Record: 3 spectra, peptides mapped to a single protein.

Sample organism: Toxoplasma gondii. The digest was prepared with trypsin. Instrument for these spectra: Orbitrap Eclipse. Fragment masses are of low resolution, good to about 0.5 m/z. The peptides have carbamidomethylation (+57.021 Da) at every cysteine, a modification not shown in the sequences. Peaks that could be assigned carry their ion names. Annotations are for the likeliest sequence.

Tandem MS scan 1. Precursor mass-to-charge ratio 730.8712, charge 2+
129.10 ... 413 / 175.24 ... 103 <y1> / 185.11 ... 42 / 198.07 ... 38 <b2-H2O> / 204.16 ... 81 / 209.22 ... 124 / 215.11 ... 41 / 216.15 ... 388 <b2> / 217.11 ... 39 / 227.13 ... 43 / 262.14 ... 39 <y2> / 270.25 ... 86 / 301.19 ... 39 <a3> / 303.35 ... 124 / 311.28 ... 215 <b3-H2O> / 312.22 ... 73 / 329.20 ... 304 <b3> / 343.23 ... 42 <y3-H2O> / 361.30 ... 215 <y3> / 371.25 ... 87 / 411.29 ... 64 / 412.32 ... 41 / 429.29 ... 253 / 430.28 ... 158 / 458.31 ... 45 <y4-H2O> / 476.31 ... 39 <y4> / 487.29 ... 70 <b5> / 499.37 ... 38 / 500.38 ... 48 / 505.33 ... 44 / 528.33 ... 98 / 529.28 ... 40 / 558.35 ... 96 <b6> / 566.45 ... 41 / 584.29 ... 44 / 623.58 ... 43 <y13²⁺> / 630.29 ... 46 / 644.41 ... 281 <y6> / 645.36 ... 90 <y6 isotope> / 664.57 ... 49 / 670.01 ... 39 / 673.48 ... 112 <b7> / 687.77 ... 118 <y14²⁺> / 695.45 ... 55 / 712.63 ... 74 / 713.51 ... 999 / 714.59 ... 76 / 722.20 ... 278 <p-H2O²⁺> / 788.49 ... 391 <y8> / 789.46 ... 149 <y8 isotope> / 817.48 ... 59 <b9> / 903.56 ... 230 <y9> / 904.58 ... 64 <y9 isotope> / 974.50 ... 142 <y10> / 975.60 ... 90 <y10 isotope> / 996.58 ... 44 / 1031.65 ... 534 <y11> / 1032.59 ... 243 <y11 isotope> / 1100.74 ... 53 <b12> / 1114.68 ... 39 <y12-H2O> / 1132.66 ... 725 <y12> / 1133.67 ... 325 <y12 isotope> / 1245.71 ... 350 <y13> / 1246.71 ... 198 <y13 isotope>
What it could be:
  SKLTGADGSPADVSR	99%

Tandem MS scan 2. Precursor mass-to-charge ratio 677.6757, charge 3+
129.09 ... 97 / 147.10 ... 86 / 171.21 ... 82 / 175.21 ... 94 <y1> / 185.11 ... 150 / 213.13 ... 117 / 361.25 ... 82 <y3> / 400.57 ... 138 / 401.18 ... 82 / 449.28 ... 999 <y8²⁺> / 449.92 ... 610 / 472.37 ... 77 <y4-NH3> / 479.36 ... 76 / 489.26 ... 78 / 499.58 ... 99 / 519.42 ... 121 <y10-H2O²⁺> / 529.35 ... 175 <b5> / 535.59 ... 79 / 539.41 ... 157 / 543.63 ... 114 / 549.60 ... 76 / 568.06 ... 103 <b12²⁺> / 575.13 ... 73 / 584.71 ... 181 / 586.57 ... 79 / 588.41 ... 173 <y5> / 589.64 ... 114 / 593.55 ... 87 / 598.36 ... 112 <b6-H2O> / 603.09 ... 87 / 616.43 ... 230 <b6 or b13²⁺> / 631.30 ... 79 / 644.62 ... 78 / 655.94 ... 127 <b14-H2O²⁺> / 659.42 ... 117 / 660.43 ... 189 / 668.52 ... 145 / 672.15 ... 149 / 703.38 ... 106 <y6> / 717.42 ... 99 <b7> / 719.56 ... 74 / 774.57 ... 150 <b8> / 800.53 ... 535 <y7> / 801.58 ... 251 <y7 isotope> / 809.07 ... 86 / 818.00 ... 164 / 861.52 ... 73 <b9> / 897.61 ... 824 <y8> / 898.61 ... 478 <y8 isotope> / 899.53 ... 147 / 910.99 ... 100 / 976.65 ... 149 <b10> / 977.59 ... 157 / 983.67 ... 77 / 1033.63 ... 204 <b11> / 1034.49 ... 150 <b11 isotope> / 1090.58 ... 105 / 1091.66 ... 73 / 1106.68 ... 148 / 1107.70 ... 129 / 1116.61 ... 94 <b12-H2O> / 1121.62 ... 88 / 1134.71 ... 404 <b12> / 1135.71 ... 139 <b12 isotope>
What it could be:
  RTGTLSTGSDGTPPDVQSVR	99%

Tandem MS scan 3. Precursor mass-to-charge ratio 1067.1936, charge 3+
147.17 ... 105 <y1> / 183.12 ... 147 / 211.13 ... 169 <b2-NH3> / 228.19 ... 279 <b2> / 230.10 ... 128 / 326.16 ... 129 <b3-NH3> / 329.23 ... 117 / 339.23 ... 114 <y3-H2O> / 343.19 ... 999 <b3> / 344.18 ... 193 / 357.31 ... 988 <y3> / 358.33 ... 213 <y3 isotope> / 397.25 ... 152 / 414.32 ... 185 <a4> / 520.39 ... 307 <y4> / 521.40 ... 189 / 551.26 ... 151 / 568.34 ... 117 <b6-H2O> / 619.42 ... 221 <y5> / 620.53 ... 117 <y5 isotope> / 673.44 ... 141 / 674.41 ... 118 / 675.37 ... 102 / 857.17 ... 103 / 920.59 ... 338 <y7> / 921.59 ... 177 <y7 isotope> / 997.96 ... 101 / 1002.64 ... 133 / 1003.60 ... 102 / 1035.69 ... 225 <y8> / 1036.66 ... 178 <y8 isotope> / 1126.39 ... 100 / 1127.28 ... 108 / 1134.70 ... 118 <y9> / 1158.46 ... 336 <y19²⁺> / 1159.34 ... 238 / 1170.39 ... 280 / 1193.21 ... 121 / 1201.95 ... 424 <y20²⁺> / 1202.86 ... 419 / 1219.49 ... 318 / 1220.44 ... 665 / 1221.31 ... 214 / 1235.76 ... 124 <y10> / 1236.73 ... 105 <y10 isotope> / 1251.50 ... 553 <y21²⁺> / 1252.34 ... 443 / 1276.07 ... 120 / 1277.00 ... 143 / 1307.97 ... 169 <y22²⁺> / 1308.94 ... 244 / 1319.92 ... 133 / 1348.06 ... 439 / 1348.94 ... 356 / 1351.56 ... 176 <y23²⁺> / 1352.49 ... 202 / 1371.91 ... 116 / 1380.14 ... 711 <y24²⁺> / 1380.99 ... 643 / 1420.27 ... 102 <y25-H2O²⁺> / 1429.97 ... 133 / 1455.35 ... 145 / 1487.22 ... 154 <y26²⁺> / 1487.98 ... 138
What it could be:
  LNDVGSIVSPFRDM(ox)TTSQTVDWDVYPLK	99%

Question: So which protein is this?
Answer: Uncharacterized protein (TGME49_238380, A0A125YKM9).

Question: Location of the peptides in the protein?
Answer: SKLTGADGSPADVSR (174-188), RTGTLSTGSDGTPPDVQSVR (218-237), LNDVGSIVSPFRDMTTSQTVDWDVYPLK (381-408).

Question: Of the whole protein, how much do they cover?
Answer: 63 of 880 residues; coverage 7%.